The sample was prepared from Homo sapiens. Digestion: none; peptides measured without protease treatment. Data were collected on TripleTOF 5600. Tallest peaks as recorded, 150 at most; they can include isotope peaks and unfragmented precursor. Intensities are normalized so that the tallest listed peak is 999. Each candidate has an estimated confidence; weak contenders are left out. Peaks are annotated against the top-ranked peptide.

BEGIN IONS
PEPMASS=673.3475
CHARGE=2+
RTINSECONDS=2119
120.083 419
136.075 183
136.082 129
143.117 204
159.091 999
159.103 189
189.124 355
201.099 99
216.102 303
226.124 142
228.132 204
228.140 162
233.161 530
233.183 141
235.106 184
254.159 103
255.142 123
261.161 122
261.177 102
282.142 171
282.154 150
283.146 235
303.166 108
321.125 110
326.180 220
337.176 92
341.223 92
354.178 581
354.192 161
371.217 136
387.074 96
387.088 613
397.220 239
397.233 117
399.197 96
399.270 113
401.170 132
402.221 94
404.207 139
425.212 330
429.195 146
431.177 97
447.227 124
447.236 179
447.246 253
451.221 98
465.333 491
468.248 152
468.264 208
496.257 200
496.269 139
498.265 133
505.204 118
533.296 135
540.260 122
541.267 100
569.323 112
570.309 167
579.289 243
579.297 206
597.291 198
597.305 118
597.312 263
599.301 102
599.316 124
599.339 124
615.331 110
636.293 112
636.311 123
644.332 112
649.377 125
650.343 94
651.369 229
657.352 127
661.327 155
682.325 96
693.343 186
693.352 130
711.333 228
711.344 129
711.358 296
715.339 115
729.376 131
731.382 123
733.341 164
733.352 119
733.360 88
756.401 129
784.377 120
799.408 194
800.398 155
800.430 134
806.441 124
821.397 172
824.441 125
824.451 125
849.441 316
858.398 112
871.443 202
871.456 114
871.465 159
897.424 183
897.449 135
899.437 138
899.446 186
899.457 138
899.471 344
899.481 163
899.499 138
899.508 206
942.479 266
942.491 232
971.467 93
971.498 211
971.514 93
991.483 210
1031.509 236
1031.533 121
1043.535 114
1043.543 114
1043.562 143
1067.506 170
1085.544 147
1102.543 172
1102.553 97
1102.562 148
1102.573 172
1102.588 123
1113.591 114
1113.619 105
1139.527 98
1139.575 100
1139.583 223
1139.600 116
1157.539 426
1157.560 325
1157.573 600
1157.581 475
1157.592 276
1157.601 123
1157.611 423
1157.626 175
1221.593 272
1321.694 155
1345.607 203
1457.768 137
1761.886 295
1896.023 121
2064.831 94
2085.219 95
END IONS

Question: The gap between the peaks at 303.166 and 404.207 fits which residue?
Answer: The distance between the peaks is 101.041, which fits the residue mass of threonine (T), 101.048.

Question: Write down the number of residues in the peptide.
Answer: 15 residues.

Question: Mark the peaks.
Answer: 189.12 [y2]; 303.17 [y4]; 404.21 [y5]; 899.46 [y12]; 1085.54 [y13]; 261.16 [b2]; 447.24 [b3]; 615.33 [b5]; 729.38 [b7]; 800.40 [b8]; 871.44 [b9]; 942.48 [b10]; 1043.54 [b11]; 1157.57 [b13]; 228.13 [y3-H2O]; 599.32 [y8-H2O]; 1067.51 [y13-H2O]; 597.31 [b5-H2O]; 711.36 [b7-H2O]; 1139.58 [b13-H2O]; 233.16 [a2]; 354.18 [PAGGA internal]; 397.22 [LWP internal]; 425.21 [PAGGAA internal]; 120.08 [F immonium]; 159.09 [W immonium]

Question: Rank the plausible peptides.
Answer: FLWPAGGAAATGGLG (confidence 0.99)

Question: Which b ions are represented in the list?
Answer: b2, b3, b5, b7, b8, b9, b10, b11 and b13.

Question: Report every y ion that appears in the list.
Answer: y2, y4, y5, y12 and y13.

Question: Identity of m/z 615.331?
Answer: The peak at m/z 615.331 is the ion b5, which here means the first 5 residues (FLWPA), charge 1+.